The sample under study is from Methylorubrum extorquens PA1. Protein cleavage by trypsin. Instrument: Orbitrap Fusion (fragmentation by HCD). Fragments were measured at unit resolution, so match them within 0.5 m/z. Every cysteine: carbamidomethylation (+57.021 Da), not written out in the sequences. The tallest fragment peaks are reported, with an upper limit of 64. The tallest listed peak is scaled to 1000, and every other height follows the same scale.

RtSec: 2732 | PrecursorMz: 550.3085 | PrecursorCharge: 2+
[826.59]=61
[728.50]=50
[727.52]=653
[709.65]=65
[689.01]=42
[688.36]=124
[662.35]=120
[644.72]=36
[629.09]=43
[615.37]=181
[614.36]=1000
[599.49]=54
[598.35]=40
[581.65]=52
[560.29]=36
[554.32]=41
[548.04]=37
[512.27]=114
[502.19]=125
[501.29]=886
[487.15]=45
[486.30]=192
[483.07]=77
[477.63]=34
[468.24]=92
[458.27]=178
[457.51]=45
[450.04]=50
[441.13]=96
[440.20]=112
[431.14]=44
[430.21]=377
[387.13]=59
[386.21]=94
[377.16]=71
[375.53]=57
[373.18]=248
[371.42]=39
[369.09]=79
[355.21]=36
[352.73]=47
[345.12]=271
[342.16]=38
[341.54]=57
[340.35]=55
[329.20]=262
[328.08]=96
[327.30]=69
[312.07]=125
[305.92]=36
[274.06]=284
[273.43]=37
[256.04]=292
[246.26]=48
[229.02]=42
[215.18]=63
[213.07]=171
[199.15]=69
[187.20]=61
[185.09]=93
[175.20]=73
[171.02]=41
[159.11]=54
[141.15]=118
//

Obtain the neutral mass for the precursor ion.
(m/z − 1.00728) × 2 = 1098.602 Da.

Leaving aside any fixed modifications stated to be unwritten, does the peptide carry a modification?
None to report.

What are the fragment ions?
141.15: b2-18, 159.11: b2, 175.20: y1, 215.18: y2-17, 256.04: b3-18, 274.06: b3, 329.20: y3, 345.12: a4, 355.21: b4-18, 373.18: b4, 430.21: y4, 431.14: y4 13C, 458.27: a5, 468.24: b5-18, 486.30: b5, 487.15: b5 13C, 501.29: y5, 502.19: y5 13C, 599.49: b6, 614.36: y6, 615.37: y6 13C, 727.52: y7, 728.50: y7 13C, 826.59: y8

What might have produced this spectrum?
GTDVLIATPGR
Confidence: very high, 99%

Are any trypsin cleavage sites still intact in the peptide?
No missed cleavages.